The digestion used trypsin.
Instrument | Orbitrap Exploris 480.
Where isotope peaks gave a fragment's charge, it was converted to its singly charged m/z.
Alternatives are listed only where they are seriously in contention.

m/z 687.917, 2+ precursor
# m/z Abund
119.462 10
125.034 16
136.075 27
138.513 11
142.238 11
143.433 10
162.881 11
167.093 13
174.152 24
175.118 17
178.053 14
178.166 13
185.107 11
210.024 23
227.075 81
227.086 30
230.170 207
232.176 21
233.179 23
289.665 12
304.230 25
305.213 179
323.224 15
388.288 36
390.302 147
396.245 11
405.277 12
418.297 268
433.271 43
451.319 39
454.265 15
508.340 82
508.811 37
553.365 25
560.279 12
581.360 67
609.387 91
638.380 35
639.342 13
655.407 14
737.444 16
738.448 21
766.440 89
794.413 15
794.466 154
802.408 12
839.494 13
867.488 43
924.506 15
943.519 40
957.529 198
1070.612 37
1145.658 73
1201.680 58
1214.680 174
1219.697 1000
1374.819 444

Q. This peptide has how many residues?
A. The peptide has 7 residues.

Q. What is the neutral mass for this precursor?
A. (m/z − 1.00728) × 2 = 1373.819 Da.

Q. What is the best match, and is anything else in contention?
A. (tmtpro)-LYGQTGK(tmtpro)
Est. probability: 99%

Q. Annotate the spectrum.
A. 451.32 [y1], 508.34 [y2], 609.39 [y3], 737.44 [y4], 794.47 [y5], 957.53 [y6], 418.30 [b1], 581.36 [b2], 638.38 [b3], 766.44 [b4], 867.49 [b5], 924.51 [b6], 390.30 [a1], 553.37 [a2], 738.45 [a4], 839.49 [a5], 1374.82 [p], 136.08 [Y immonium], 305.21 [intact tag]

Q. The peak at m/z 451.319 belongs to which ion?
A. m/z 451.319 is identified as y1, representing the last residue (K), charge 1+.

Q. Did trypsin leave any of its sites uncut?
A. There are none.

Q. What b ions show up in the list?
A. b1, b2, b3, b4, b5 and b6.

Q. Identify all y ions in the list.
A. y1, y2, y3, y4, y5 and y6.